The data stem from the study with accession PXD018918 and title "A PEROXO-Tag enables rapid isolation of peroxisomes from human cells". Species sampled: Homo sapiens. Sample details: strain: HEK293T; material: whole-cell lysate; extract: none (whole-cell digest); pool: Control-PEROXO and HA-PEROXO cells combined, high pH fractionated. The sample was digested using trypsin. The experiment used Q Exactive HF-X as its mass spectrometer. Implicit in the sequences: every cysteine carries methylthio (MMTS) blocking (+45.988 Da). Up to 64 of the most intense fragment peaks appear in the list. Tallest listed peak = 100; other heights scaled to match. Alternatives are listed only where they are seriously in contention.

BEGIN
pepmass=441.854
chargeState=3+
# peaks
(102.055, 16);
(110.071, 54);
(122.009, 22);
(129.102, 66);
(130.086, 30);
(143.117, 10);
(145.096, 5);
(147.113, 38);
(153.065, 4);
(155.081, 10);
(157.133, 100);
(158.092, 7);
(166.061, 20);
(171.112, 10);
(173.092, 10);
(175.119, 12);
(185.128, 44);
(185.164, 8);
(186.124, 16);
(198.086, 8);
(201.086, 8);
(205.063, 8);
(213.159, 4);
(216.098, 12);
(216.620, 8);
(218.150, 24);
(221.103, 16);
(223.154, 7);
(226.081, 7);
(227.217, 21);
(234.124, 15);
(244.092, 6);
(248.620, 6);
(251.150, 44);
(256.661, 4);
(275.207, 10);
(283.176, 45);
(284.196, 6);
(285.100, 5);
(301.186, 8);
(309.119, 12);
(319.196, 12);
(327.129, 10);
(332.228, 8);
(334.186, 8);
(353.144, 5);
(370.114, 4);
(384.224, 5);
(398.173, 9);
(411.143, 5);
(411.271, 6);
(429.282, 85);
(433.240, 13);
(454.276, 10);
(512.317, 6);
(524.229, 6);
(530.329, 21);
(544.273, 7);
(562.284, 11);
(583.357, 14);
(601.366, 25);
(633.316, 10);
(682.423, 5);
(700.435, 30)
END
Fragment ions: 147.113 is y1, 218.150 is y2, 319.196 is y3, 433.240 is y4, 562.284 is y5, 633.316 is y6, 251.150 is b2, 129.102 is y1-H2O, 130.086 is y1-NH3, 301.186 is y3-H2O, 544.273 is y5-H2O, 334.186 is b3-CH4SO, 524.229 is b5-H2O, 223.154 is a2, 102.055 is imm E, 110.071 is imm H
Matches:
1. IHM[+15.9949]GSCAENTAK	0.99
Mods: oxidation on M3; Calculated monoisotopic mass: 1322.5417 Da; Explained intensity: 33%; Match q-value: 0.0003; Protein's organism: Homo sapiens; Observed mass: 1322.540 Da